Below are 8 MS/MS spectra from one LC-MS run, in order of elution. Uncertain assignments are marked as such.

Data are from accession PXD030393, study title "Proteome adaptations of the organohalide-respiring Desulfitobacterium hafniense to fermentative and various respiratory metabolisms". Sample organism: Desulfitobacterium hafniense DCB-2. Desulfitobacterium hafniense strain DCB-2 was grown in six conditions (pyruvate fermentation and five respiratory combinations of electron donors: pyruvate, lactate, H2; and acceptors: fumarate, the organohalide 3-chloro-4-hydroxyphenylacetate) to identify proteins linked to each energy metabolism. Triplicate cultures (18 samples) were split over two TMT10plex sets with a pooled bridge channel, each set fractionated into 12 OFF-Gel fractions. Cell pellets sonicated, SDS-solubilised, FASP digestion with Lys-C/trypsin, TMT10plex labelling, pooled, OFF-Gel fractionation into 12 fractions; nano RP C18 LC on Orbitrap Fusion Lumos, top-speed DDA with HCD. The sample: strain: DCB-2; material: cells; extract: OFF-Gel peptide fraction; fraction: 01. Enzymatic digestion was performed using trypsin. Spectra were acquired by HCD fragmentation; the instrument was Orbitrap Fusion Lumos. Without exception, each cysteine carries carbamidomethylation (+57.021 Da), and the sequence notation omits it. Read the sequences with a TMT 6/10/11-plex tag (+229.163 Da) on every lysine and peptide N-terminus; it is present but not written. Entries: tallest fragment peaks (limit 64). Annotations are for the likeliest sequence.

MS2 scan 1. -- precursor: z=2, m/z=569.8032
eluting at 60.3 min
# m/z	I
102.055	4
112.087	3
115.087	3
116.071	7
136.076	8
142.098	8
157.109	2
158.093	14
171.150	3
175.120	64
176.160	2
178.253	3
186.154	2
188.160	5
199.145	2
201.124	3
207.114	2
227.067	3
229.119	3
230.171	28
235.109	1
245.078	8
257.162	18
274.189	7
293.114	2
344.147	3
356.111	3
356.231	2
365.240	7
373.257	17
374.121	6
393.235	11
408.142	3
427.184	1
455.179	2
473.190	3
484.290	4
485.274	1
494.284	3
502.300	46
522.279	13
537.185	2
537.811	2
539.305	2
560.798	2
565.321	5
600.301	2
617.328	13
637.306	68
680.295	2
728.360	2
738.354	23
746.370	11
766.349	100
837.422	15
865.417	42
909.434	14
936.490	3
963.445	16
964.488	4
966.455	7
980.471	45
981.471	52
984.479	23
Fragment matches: {"102.06": "imm(E)", "112.09": "imm(R-NH3)", "136.08": "imm(Y)", "157.11": "y1-H2O", "158.09": "y1-NH3", "171.15": "internal VV-CO", "175.12": "y1", "199.15": "internal VV", "201.12": "internal EV-CO", "227.07": "internal EN[+0.9840]-H2O", "229.12": "internal EV", "230.17": "intact tag", "245.08": "internal EN[+0.9840]", "257.16": "y2-NH3", "274.19": "y2", "344.15": "internal N[+0.9840]EV", "356.11": "internal EN[+0.9840]E-H2O", "356.23": "y3-NH3", "365.24": "a1", "373.26": "y3", "374.12": "internal EN[+0.9840]E", "393.24": "b1", "473.19": "internal EN[+0.9840]EV", "484.29": "y4-H2O", "485.27": "y4-NH3", "494.28": "a2", "502.30": "y4", "522.28": "b2", "560.80": "precursor-H2O++", "600.30": "y5-NH3", "617.33": "y5", "637.31": "b3", "728.36": "y6-H2O", "738.35": "a4", "746.37": "y6", "766.35": "b4", "837.42": "a5", "865.42": "b5", "936.49": "a6", "964.49": "b6"}
ID: YEN[+0.9840]EVVR [99%]
Elemental formula: C47[13C]4H80N11[15N]O17; Protein match: Large ribosomal subunit protein uL6 (rplF, B8G1Y1)

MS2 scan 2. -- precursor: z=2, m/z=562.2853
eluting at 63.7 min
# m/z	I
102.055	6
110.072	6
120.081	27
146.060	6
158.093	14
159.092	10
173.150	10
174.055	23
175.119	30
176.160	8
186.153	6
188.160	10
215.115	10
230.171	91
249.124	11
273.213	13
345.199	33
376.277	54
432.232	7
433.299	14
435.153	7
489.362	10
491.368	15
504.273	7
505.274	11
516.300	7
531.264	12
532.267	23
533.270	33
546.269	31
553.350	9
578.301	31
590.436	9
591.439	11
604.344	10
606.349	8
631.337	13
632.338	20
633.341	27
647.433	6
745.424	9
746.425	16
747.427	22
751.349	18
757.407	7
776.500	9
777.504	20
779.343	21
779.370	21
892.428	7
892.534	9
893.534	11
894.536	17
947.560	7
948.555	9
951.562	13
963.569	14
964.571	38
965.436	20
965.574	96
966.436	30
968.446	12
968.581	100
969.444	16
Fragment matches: {"102.06": "imm(E)", "158.09": "y1-NH3", "159.09": "imm(W)", "175.12": "y1", "215.12": "y2-NH3", "230.17": "intact tag", "345.20": "b1", "432.23": "b2", "546.27": "y4-NH3", "751.35": "a4", "779.34": "b4", "779.37": "y6", "892.43": "b5"}
ID: DSEW[+31.9898]LGR [90%]
Elemental formula: C45[13C]4H75N12[15N]O17; Protein match: GTPase Der (der, B8G2P9)

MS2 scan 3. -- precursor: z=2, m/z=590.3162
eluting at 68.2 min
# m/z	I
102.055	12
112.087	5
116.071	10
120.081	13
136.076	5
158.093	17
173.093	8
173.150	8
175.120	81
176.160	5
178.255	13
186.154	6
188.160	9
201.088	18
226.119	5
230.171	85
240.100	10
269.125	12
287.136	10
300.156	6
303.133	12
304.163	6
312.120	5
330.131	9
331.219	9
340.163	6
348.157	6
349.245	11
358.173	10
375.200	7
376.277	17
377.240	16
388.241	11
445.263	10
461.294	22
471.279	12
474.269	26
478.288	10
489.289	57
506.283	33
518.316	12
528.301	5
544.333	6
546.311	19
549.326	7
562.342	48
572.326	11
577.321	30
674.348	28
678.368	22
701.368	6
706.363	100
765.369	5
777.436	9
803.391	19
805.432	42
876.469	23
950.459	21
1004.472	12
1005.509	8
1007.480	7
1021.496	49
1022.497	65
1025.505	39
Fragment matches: {"102.06": "imm(E)", "112.09": "imm(R-NH3)", "120.08": "imm(F)", "158.09": "y1-NH3", "173.09": "internal EA-CO", "175.12": "y1", "201.09": "internal EA", "230.17": "intact tag", "287.14": "y2-NH3", "300.16": "internal AQ[+0.9840]V", "304.16": "y2", "312.12": "internal EAQ[+0.9840]-H2O", "330.13": "internal EAQ[+0.9840]", "349.25": "a1", "358.17": "y3-NH3", "375.20": "y3", "377.24": "b1", "474.27": "y4", "478.29": "a2", "506.28": "b2", "549.33": "a3", "577.32": "b3", "674.35": "y6", "678.37": "a4", "706.36": "b4", "777.44": "a5", "803.39": "y7", "805.43": "b5", "876.47": "b6", "1005.51": "b7"}
ID: FEAQ[+0.9840]VAER [99%]
Elemental formula: C49[13C]4H83N12[15N]O17; Protein match: Lysine--tRNA ligase (lysS, B8FZE8)

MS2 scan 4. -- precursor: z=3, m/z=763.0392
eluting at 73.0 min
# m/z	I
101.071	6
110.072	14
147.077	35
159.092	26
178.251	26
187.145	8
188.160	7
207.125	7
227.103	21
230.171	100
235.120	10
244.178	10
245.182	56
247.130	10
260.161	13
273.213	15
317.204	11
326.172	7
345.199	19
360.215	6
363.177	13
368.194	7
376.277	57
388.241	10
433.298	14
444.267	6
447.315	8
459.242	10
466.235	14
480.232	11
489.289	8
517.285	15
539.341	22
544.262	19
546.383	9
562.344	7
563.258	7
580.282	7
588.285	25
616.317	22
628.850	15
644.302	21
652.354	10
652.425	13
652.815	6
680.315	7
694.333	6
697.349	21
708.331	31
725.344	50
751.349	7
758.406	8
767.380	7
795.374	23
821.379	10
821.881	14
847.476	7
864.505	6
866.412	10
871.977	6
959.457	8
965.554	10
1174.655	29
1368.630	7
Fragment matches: {"101.07": "imm(Q)", "110.07": "imm(H)", "147.08": "y1", "159.09": "imm(W)", "230.17": "intact tag", "260.16": "y2", "317.20": "a1", "326.17": "internal PEV", "345.20": "b1", "363.18": "b4++", "480.23": "b6++", "544.26": "b7++", "563.26": "internal PHQAQ[+0.9840]", "588.29": "b3", "644.30": "b9++", "697.35": "a4", "708.33": "b10++", "725.34": "b4", "821.38": "b12++", "821.88": "b12++ iso1", "959.46": "b6"}
ID: DENHPHQAQ[+0.9840]QPEVWTIQ [75%] or DENHPHQ[+0.9840]AQQPEVWTIQ [10%] or none of these [15%]
The doubt is over which residue is modified.
Protein match: Large ribosomal subunit protein uL13 (rplM, B8FW04)

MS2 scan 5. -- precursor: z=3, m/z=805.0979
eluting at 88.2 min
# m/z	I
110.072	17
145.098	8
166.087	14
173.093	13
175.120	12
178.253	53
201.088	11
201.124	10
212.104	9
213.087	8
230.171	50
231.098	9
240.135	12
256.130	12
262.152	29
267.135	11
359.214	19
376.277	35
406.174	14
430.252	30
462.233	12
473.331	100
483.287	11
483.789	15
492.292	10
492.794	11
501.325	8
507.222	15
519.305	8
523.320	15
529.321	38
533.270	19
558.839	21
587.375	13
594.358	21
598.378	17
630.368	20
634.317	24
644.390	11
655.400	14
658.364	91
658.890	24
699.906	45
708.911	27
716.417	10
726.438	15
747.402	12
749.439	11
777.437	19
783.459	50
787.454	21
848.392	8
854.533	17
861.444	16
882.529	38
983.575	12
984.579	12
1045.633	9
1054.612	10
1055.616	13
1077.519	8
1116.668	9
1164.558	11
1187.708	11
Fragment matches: {"166.09": "y1", "230.17": "intact tag", "267.14": "y2", "523.32": "b5++", "533.27": "y5-H2O", "558.84": "b6++", "594.36": "b7++", "699.91": "b9-H2O++", "708.91": "b9++", "749.44": "b10-H2O++", "1045.63": "b5", "1116.67": "b6", "1187.71": "b7"}
ID: KVTEEAAQTVM[+15.9949]AEQGVTF [80%] or none of these [20%]

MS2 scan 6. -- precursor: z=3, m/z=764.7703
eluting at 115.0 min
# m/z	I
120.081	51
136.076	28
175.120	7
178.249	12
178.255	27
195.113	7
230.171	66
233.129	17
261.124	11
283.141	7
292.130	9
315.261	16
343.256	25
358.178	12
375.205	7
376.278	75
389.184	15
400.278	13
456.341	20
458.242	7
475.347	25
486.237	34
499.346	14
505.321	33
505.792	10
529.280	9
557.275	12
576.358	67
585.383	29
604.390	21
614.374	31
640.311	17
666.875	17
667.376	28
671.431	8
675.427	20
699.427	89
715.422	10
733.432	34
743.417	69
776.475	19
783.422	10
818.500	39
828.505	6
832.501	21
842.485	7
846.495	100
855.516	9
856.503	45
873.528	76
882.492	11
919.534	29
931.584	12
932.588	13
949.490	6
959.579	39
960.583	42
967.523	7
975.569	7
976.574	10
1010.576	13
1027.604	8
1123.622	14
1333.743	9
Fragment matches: {"120.08": "imm(F)", "136.08": "imm(Y)", "195.11": "internal PP", "230.17": "intact tag", "233.13": "internal PY-CO", "261.12": "internal PY", "315.26": "a1", "343.26": "b1", "358.18": "internal PPY", "375.21": "internal NFI", "376.28": "y1", "456.34": "b2", "505.32": "y2", "576.36": "y3", "585.38": "b3", "671.43": "a4", "675.43": "y4", "699.43": "b4", "776.48": "y5", "818.50": "a5", "846.50": "b5", "931.58": "a6", "932.59": "a6 iso1", "959.58": "b6", "960.58": "b6 iso1"}
ID: ILENFIPPYQ[+0.9840]ATVAEK [50%] or ILENFIPPYQATVAEK isolated at M+1 [15%] or none of these [35%]
Either deamidation, or the instrument picked a heavier isotope.

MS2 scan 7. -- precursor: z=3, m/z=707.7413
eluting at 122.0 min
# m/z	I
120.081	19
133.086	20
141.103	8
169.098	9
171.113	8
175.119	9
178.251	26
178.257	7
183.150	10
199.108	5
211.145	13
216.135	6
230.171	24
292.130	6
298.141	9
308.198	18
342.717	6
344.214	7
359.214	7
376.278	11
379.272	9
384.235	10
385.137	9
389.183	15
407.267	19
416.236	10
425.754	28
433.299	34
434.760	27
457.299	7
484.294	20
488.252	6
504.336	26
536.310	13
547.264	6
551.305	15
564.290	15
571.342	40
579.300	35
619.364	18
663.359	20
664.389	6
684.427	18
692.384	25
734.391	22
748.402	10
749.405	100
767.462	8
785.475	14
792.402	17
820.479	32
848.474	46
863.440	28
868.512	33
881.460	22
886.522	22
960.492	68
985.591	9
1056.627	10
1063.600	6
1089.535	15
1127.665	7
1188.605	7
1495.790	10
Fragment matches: {"120.08": "imm(F)", "230.17": "intact tag", "344.21": "b1", "376.28": "y1", "433.30": "y2", "457.30": "b2", "504.34": "y3", "571.34": "b3", "619.36": "y4", "684.43": "b4", "734.39": "y5", "767.46": "b5-H2O", "785.48": "b5", "868.51": "b6-H2O", "881.46": "y6", "886.52": "b6", "985.59": "b7", "1056.63": "b8", "1127.67": "b9"}
ID: NLNITTVAALFDDAGK [99%]
Elemental formula: C89[13C]8H159N21[15N]2O29; Protein match: Peptidoglycan-binding LysM (Dhaf_2242, B8FSR2)

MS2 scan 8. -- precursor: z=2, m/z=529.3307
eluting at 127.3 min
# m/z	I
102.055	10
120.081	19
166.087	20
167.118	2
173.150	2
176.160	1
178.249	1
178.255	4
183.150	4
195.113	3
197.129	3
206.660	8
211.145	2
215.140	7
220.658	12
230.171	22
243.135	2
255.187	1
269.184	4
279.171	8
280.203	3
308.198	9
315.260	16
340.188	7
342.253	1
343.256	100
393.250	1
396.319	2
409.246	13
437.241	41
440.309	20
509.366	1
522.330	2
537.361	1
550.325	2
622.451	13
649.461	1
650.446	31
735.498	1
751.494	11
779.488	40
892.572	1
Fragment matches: {"102.06": "imm(E)", "120.08": "imm(F)", "166.09": "y1", "167.12": "internal PP-CO", "183.15": "internal PI-CO", "195.11": "internal PP", "211.15": "internal PI", "215.14": "internal IE-CO", "230.17": "intact tag", "243.14": "internal IE", "279.17": "y2", "308.20": "internal PPI", "315.26": "a1", "340.19": "internal PIE", "343.26": "b1", "437.24": "internal PPIE", "440.31": "b2", "509.37": "a3", "537.36": "b3", "550.33": "internal PPIEL", "622.45": "a4", "650.45": "b4", "751.49": "a5", "779.49": "b5", "892.57": "b6"}
ID: LPPIELF [99%]
Elemental formula: C50[13C]4H85N8[15N]O12; Protein match: Hydantoinase/oxoprolinase (Dhaf_2734, B8FWE8)